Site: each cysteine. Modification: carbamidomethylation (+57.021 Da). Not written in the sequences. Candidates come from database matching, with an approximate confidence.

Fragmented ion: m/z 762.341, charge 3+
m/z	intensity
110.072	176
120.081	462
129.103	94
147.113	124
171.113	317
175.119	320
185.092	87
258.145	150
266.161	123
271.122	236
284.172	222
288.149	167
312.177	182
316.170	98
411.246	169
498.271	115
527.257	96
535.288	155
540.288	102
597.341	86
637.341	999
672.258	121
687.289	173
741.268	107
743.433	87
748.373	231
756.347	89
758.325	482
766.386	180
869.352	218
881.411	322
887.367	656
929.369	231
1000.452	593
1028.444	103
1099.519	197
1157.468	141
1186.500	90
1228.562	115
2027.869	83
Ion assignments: y1+ (147.113); y2+ (284.172); y4+ (527.257); y5+ (687.289); y6+ (758.325); y7+ (887.367); y8+ (1000.452); y9+ (1099.519); y10+ (1228.562); y18+ (2027.869); b2+ (171.113); b3+ (258.145); b12+ (1186.500); y1-H2O+ (129.103); y2-H2O+ (266.161); y7-H2O+ (869.352); SP internal (185.092); immonium H (110.072)
Best match: IGSPSGSNNDQEVIEACNEHK, 99%
Chemical formula: C91H145N29O38S | Calculated monoisotopic mass: 2284.0026 Da | Bonds covered: 11 of 20 | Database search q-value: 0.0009 | Measured neutral mass: 2284.001 Da

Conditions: Species listed for the study: Spodoptera frugiperda and Trichoplusia ni. The sample: strain: Sf21; material: cells; extract: tryptic peptides, high pH reversed-phase prefractionated; method: MaxQuant Andromeda peak list, HCD FTMS. Proteins were cut into peptides with trypsin. The software merged each recognised isotope cluster into one peak at charge 1.